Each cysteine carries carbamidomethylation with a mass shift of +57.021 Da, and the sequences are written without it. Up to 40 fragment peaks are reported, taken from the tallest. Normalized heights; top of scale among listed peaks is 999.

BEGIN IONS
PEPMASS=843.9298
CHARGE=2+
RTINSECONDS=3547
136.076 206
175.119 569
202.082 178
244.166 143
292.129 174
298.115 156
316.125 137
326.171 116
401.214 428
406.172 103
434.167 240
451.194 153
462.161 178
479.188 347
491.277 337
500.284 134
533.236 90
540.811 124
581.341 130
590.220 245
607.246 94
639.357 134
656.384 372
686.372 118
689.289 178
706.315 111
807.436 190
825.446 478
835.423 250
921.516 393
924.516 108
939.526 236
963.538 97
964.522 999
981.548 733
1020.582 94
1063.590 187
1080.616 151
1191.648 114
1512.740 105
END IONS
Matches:
1) GGSNYQVPVEVRPER - 99%
Formula: C72H115N23O24
Calculated monoisotopic mass: 1685.8485 Da
Matched intensity: 77%
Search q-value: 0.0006
From protein: Small ribosomal subunit protein uS7 (rpsG, P66615)
Protein positions: 81-95
Specificity: one end was not made by the enzyme
Stretches of unproven order: G1-S3, P8-E10, V11-R12, P13-E14
Fragment assignments:
964.522	y8-NH3
981.548	y8
175.119	y1
401.214	y3
656.384	y5
479.188	b5
491.277	y8^2
835.423	p-NH3^2
590.220	b6-NH3
136.076	Y immonium
1063.590	y9-NH3
462.161	b5-NH3
202.082	b3
689.289	b7-NH3
292.129	internal-YQ
298.115	b4-H2O
451.194	a5
1080.616	y9
316.125	b4
639.357	y5-NH3
581.341	internal-PVEVR
540.811	y9^2
686.372	y11^2
326.171	internal-PVE
1191.648	y10-NH3
706.315	b7
1512.740	b14
406.172	internal-NYQ
963.538	y8-H2O
607.246	b6

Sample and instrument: The sample was prepared from Staphylococcus aureus. Experimental condition: strain: SA191REV (sequence type 239); material: cells; medium: LB. The proteins underwent trypsin digestion. Analysis was carried out on Q Exactive HF.